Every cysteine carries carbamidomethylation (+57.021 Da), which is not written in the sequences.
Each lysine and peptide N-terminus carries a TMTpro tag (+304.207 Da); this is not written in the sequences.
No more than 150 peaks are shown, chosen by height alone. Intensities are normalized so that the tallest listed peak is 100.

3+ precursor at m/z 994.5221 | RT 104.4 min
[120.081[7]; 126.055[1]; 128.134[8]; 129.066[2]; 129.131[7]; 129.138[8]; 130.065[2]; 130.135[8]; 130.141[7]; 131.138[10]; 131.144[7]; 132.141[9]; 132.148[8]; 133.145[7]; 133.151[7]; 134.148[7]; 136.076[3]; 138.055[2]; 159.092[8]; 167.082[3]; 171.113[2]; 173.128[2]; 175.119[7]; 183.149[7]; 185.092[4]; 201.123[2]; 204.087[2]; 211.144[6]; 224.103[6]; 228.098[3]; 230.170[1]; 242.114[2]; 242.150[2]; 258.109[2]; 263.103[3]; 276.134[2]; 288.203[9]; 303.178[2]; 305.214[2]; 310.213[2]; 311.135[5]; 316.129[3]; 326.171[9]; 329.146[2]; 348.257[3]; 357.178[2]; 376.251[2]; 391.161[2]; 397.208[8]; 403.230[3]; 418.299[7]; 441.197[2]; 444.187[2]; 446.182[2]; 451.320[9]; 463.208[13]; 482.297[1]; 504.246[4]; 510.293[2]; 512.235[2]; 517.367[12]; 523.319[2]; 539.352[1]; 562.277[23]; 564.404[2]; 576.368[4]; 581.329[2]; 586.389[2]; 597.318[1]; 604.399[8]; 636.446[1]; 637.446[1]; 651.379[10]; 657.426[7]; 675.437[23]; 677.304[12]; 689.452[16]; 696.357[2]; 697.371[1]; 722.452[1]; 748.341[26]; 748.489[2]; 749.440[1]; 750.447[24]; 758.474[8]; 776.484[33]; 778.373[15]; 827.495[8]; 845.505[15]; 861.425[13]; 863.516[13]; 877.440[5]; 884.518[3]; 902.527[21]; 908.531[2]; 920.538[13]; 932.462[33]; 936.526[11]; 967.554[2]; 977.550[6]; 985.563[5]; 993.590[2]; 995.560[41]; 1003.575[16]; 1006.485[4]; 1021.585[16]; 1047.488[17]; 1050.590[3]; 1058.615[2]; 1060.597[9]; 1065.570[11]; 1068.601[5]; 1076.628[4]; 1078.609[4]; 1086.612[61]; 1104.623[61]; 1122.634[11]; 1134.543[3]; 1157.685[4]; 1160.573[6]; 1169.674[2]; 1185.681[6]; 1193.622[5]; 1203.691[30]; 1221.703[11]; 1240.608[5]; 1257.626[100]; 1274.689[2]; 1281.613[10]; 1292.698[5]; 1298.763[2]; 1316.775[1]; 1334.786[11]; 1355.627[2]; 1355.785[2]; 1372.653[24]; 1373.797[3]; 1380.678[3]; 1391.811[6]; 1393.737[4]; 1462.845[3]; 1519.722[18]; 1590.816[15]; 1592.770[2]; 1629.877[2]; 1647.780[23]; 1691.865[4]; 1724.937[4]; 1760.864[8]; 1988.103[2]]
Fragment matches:
175.119  y1+ +R
303.178  y2+ +Q
463.208  y3+ +C
562.277  y4+ +V
677.304  y5+ +D
748.341  y6+ +A
861.425  y7+ +I
932.462  y8+ +A
1047.488  y9+ +D
1160.573  y10+ +L
1257.626  y11+ +P
1372.653  y12+ +D
1519.722  y13+ +F
1647.780  y15+ +GA
1760.864  y16+ +L
418.299  b1+ +L
517.367  b2+ +V
604.399  b3+ +S
675.437  b4+ +A
776.484  b5+ +T
863.516  b6+ +S
920.538  b7+ +G
1021.585  b8+ +T
1122.634  b9+ +T
1221.703  b10+ +V
1334.786  b11+ +L
1391.811  b12+ +G
1462.845  b13+ +A
1724.937  b15+ +FD
446.182  y3-NH3+
1240.608  y11-NH3+
1355.627  y12-NH3+
586.389  b3-H2O+
657.426  b4-H2O+
758.474  b5-H2O+
845.505  b6-H2O+
902.527  b7-H2O+
1003.575  b8-H2O+
1104.623  b9-H2O+
1203.691  b10-H2O+
1316.775  b11-H2O+
1373.797  b12-H2O+
748.489  a5+
993.590  a8+
129.066  int GA
171.113  int LG
173.128  int TV-CO
183.149  int PL-CO
201.123  int TV
211.144  int PL
242.150  int LGA
263.103  int FD
276.134  int GAF
326.171  int DPL
391.161  int GAFD
397.208  int PLDA
441.197  int DPLD
510.293  int PLDAI
581.329  int PLDAIA
120.081  imm(F)
305.214  cleaved tag
128.134  reporter ion
129.131  reporter ion
129.138  reporter ion
130.135  reporter ion
130.141  reporter ion
131.138  reporter ion
131.144  reporter ion
132.141  reporter ion
132.148  reporter ion
133.145  reporter ion
133.151  reporter ion
134.148  reporter ion
Match: LVSATSGTTVLGAFDPLDAIADVCQR (prob. 99%)
Calculated monoisotopic mass: 2980.5500 Da
Precursor error: -1.9 ppm
Intensity explained: 66%
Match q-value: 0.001
Source protein: Cysteine sulfinic acid decarboxylase (Csad, Q64611)
Location: 240-265
Measured neutral mass: 2980.544 Da
Stretches of unproven order: none

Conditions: Taxon: Rattus norvegicus. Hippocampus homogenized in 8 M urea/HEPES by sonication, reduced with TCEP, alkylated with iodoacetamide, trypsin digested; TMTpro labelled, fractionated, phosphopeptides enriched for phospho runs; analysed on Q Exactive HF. Recorded for this sample: material: hippocampus; time: aged (70 weeks old at start); tmt mix: ethanol gavage and water gavage rats; fraction: 7. Cleavage enzyme: trypsin. For these measurements the instrument was Q Exactive HF.